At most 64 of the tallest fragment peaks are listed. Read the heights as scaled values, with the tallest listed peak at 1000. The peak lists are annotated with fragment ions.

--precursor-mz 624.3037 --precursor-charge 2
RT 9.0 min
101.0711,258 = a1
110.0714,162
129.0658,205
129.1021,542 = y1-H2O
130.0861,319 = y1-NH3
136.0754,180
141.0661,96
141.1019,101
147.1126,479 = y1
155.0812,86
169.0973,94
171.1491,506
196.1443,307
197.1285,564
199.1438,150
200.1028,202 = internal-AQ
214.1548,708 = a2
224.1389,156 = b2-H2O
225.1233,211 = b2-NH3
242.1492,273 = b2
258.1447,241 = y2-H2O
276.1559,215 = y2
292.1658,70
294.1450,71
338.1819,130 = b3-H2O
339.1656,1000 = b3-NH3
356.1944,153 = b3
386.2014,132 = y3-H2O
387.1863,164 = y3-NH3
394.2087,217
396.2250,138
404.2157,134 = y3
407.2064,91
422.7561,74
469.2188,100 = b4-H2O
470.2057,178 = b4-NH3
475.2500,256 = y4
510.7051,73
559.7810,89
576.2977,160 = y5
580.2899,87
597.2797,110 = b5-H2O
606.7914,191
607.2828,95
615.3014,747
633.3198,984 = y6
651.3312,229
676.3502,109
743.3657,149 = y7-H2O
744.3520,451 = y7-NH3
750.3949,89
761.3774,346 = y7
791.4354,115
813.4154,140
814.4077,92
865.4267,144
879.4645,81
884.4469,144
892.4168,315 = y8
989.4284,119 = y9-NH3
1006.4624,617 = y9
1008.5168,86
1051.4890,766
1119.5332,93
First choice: QLNMQGTAQEK (confident, 99%)
Modified residues: none | Molecular formula: C50H86N16O19S | Calculated mass: 1246.5976 Da | Precursor error: -3.8 ppm | Intensity explained: 58% | Bonds covered: 9 of 10 | Taxon: Homo sapiens | Residues the ladder does not order: Q1-L2

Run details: The analysed material came from Homo sapiens. Experimental condition: method: Q Exactive, LC-MS/MS. Protein cleavage by trypsin. Ions fragmented via HCD.